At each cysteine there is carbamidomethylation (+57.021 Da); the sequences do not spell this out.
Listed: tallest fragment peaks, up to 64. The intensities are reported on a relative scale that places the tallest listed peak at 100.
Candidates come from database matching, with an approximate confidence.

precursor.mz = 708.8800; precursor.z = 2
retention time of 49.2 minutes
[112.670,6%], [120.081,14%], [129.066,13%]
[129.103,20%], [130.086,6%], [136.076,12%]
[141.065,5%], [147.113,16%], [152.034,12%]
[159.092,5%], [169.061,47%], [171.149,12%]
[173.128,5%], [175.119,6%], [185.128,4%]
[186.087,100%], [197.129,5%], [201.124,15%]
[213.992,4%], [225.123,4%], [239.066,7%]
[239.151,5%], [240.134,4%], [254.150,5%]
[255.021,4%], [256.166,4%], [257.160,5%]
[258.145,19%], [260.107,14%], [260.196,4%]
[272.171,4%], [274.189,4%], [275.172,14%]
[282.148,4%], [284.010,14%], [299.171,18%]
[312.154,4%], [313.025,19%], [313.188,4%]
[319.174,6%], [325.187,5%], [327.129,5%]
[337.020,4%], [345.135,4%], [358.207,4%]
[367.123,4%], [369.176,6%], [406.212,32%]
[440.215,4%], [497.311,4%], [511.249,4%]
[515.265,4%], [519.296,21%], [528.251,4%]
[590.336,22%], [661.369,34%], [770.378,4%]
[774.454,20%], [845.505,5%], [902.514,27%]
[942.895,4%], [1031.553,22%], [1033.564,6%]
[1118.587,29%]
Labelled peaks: 147.113 = y1 +K; 275.172 = y2 +Q; 406.212 = y3 +M; 519.296 = y4 +I; 590.336 = y5 +A; 661.369 = y6 +A; 774.454 = y7 +I; 902.514 = y9 +GA; 1031.553 = y10 +E; 1118.587 = y11 +S; 186.087 = b2 +GQ; 299.171 = b3 +L; 129.103 = y1-H2O; 130.086 = y1-NH3; 257.160 = y2-H2O; 258.145 = y2-NH3; 169.061 = b2-NH3; 282.148 = b3-NH3; 369.176 = b4-NH3; 129.066 = GA internal; 173.128 = LS-CO internal; 185.128 = AI internal; 201.124 = LS internal; 256.166 = AIA internal; 260.107 = MQ internal; 313.188 = GAIA internal
Interpretation: GQLSEGAIAAIMQK (high)
Modifications: none
Molecular formula: C60H105N17O20S
Monoisotopic mass: 1415.7442 Da
Mass error: +0.8 ppm
Matched intensity: 70%
Protein's organism: Homo sapiens

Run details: The sample under study is from Homo sapiens. Fragmentation was carried out by HCD.